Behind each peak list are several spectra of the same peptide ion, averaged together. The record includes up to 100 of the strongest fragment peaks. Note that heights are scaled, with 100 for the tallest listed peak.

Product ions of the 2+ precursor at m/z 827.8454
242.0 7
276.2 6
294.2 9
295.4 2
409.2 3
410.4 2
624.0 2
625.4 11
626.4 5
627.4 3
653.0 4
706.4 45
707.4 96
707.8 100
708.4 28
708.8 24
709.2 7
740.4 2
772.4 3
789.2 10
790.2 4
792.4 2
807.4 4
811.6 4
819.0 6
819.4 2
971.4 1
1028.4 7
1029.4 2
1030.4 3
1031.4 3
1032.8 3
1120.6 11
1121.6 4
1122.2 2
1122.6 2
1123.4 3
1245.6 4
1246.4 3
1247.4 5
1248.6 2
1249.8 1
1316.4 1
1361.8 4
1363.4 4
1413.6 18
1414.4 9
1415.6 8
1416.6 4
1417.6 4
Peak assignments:
m/z 294.2: y2
m/z 409.2: y3
m/z 625.4: y5
m/z 740.4: y6
m/z 1028.4: y9
m/z 1245.6: y11
m/z 1413.6: y13
m/z 707.4: y13^2
m/z 1030.4: b10
m/z 1361.8: b13
m/z 276.2: y2-18
m/z 819.0: prec-18^2
m/z 626.4: y5+i
m/z 1029.4: y9+i
m/z 1414.4: y13+i
Proposed sequence: LQPAGC(+57.02)GC(+57.02)ADSEDFK
Match confidence: 99%
Modifications: carbamidomethylation on C6 and carbamidomethylation on C8; Theoretical neutral mass: 1653.6763 Da; Bond coverage: 7 of 14; Order taken from the database: L1-Q2, P3-A4, G5-C6, G7-A9, S11-E12, F14-K15

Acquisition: Sample organism: Danio rerio. Fragmentation method: CID. The fragment scans are low resolution (about ±0.5 m/z).